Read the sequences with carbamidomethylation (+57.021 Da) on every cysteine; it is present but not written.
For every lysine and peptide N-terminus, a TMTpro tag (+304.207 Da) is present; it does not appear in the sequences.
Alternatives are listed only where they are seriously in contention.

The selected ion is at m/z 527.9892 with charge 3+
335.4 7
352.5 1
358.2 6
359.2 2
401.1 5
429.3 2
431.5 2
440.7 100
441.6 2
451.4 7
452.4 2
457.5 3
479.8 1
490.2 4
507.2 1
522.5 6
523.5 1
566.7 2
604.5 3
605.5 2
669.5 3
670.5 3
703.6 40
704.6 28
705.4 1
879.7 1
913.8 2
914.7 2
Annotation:
- y3++, 335.4
- y5++, 440.7
- y1, 451.4
- y1 iso1, 452.4
- b6++, 457.5
- y6++, 490.2
- y2, 522.5
- y2 iso1, 523.5
- b3, 604.5
- y3, 669.5
- b4, 703.6
- y5, 879.7
- b6, 913.8
First choice: EAVVPIM(+15.99)AK 99%
Elemental formula: C59[13C]14H126N12[15N]4O19S; Intensity explained: 75%; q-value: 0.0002; From protein: Lysosomal thioesterase PPT2 (PPT2, Q9UMR5); Residues: 92-100; Measured neutral mass: 1580.946 Da

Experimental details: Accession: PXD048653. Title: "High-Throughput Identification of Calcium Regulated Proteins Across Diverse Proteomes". Sample organism: Homo sapiens. Proteome integral solubility alteration (PISA) thermal stability assays were used to find proteins whose thermostability changes with calcium, across human cell lysate, yeast lysate and mouse mitochondria. In these runs, HEK293T lysates treated with EGTA, calcium, magnesium or calcium plus magnesium were heated over a 42-62 °C gradient, and the soluble fractions were TMTpro-multiplexed and fractionated. Sample details: strain: HEK293T; material: cell lysate, soluble fraction after heating; treatment: thermal gradient 42-62 °C (PISA). Enzyme: trypsin. The instrument in this experiment was Orbitrap Eclipse; ions were fragmented by CID. Fragment masses are of low resolution, good to about 0.5 m/z.